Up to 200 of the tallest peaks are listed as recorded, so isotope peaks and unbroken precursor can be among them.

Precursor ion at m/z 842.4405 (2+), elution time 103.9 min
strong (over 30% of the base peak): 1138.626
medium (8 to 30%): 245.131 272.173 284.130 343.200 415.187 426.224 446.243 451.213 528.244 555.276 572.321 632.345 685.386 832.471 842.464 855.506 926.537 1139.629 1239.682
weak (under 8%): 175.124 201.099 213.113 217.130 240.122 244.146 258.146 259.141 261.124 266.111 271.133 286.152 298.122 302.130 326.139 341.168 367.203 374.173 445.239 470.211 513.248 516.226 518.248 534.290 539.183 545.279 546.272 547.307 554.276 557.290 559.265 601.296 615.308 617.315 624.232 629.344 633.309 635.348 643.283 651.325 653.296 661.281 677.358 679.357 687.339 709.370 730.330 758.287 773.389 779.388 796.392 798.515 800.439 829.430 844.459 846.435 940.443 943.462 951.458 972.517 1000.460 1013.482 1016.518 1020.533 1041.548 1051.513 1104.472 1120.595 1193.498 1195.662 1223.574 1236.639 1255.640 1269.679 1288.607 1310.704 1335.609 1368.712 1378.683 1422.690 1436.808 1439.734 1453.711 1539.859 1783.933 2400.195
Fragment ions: 245.131 b2; 272.173 y2; 343.200 int IQT; 374.173 b3; 528.244 b5-H2O; 572.321 y5; 685.386 y6; 855.506 y8; 926.537 y9; 1041.548 y10; 1120.595 y11-H2O; 1138.626 y11; 1139.629 y11 13C; 1223.574 b12-NH3; 1239.682 y12; 1310.704 y13; 1439.734 y14
What it could be:
1. LMEATPDAGIIQTAPR, 99%
Elemental formula: C72H122N20O24S
Precursor error: +0.2 ppm
Intensity explained: 33%
Cleavages seen: 10 of 15
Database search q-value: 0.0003
Order not fixed by the main ion series: L1-M2, G9-I10, Q12-A14, P15-R16

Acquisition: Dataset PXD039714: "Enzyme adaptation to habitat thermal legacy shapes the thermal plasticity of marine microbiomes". Recorded for this sample: organism: marine sediment microbial community; material: marine sediment proteome. Digestion: trypsin. MS instrument: TripleTOF 5600.